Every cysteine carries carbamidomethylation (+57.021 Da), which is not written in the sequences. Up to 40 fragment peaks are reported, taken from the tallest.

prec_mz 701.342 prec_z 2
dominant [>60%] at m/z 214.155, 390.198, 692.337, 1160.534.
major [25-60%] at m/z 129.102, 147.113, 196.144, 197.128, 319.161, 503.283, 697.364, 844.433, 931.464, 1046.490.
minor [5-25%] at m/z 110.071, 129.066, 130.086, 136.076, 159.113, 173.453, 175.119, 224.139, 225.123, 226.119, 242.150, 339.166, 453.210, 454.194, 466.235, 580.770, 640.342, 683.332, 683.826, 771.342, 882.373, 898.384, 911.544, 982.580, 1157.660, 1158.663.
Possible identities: {"QINDSFGHIAGDK": 0.99}
Intensity explained: 74% | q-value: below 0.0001 | Species: Sulfurospirillum multivorans
Annotation: y1 (147.113), y3 (319.161), y4 (390.198), y5 (503.283), y6 (640.342), y7 (697.364), y8 (844.433), y9 (931.464), y9^2+ (466.235), y10 (1046.490), y11 (1160.534), y11^2+ (580.770), b2 (242.150), y1-H2O (129.102), y1-NH3 (130.086), b2-H2O (224.139), b2-NH3 (225.123), b3-NH3 (339.166), b4-H2O (453.210), b4-NH3 (454.194), b8-NH3 (882.373), a2 (214.155), precursor-H2O^2+ (692.337), AG internal (129.066), immonium H (110.071)

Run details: The study's record names Sulfurospirillum multivorans and Sulfurospirillum cavolei NBRC 109482. Experimental condition: material: cells; extract: crude extract, short SDS gel cleanup. The protease used was trypsin. Instrument: Orbitrap Fusion (fragmentation by HCD).